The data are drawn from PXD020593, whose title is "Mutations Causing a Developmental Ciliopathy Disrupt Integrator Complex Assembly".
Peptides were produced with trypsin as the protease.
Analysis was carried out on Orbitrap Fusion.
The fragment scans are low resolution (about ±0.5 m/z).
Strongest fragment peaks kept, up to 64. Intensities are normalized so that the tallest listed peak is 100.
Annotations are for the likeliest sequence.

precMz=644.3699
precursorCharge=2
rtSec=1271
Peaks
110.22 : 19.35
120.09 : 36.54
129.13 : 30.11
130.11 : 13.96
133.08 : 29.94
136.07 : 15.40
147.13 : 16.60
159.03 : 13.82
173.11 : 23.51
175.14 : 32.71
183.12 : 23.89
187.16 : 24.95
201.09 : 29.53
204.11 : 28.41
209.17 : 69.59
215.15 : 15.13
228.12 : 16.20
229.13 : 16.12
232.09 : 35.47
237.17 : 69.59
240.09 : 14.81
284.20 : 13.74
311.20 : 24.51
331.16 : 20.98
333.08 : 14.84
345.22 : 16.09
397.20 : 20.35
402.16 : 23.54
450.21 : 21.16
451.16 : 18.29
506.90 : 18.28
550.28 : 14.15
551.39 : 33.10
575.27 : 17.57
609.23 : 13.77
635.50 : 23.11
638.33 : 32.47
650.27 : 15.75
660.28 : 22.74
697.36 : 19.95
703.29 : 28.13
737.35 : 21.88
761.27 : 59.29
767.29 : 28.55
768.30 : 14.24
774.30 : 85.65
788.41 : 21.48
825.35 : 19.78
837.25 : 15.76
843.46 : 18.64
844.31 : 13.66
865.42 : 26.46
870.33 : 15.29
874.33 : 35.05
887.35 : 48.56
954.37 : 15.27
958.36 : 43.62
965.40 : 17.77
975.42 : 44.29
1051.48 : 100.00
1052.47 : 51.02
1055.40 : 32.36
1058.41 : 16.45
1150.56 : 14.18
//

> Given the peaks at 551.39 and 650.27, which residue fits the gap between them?
Peak-to-peak difference 98.88; matches valine (V), residue mass 99.07.

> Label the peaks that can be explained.
175.14: y1 +R
638.33: y6
737.35: y7 +V
865.42: y8 +Q
1051.48: y9 +W
1150.56: y10 +V
237.17: b2 +HV
551.39: b4 +WQ
650.27: b5 +V
209.17: a2
635.50: precursor-H2O²⁺
159.03: W immonium
1052.47: y9 iso1

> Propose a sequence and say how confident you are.
HVWQVGPPVLR
Estimated confidence: confident

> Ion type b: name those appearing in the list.
b2, b4 and b5.

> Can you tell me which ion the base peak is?
The peak at m/z 1051.48 is assigned to y9, which represents the last 9 residues (WQVGPPVLR), charge 1+.

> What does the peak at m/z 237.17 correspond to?
What appears at m/z 237.17 is b2, namely the first 2 residues (HV), charge 1+.